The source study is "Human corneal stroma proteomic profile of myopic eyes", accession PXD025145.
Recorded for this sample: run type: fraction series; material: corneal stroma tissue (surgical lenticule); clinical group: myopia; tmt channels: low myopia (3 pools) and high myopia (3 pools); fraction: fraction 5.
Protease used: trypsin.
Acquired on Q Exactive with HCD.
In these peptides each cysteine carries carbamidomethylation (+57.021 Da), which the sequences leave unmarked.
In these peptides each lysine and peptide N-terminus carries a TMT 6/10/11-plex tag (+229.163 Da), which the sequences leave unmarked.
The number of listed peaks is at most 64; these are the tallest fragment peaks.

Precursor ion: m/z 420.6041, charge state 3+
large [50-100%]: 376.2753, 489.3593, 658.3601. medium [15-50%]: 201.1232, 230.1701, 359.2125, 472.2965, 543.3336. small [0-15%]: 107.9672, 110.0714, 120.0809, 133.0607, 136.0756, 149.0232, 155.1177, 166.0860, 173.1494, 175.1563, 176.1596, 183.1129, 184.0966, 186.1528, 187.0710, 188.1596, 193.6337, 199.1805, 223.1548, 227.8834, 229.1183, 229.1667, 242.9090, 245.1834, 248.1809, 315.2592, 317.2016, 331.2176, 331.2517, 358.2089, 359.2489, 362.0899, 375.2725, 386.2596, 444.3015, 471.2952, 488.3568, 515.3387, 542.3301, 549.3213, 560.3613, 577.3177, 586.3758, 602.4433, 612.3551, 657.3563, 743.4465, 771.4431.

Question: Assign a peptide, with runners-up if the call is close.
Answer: ELAN(+0.98)ILK
Reliability: 99%

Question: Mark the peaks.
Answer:
internal AN(+0.98) 187.0710
internal N(+0.98)I-CO 201.1232
internal N(+0.98)I 229.1183
tag ion 230.1701
y2++ 245.1834
a1 331.2176
b1 359.2125
y1-NH3 359.2489
y1 376.2753
a2 444.3015
b2 472.2965
y2 489.3593
a3 515.3387
b3 543.3336
y3 602.4433
b4 658.3601
a5 743.4465
b5 771.4431

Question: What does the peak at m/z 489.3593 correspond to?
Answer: m/z: 489.3593 | Ion: y2 | Description: the last 2 residues (LK), charge 1+

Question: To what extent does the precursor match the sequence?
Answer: The calculated m/z comes out at 420.6040, for an error of +0.2 ppm.

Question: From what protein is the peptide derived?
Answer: Transforming growth factor-beta-induced protein ig-h3 (TGFBI, Q15582), residues 564 to 570 (shared; other genes: 2).

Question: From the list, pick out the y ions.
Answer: y1, y2 and y3.